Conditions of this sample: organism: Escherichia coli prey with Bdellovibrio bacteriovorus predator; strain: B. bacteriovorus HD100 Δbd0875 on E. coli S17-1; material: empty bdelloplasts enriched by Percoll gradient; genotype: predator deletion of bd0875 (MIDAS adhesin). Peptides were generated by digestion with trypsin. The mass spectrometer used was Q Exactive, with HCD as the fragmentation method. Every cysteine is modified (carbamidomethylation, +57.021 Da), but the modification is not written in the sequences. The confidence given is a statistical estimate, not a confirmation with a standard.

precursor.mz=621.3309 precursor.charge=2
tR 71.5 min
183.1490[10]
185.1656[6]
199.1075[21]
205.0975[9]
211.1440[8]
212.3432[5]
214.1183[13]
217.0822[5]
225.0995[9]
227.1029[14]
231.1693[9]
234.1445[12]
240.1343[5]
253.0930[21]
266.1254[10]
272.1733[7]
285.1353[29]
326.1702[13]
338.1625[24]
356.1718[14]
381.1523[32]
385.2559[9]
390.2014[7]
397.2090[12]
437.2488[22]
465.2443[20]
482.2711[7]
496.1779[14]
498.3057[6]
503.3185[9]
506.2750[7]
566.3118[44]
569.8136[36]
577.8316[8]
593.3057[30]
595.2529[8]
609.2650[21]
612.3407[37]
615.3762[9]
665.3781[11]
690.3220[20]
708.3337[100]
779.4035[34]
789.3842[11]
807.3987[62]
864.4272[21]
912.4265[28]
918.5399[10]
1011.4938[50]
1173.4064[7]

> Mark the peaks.
231.1693	y2
465.2443	b4
593.3057	b5
708.3337	b6
807.3987	b7
1011.4938	b9
690.3220	b6-H2O
789.3842	b7-H2O
185.1656	a2
437.2488	a4
779.4035	a7
381.1523	internal DHQ
496.1779	internal DHQD

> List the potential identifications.
- VLDHQDVFGVL - 0.99

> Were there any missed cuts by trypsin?
No missed cleavages.

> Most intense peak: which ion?
The peak at m/z 708.3337 is b6: the first 6 residues (VLDHQD), charge 1+.

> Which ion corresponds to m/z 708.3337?
The ion observed at m/z 708.3337 is b6. It represents the first 6 residues (VLDHQD), charge 1+.

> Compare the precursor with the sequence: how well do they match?
The expected m/z is 621.3299, making the error +1.7 ppm.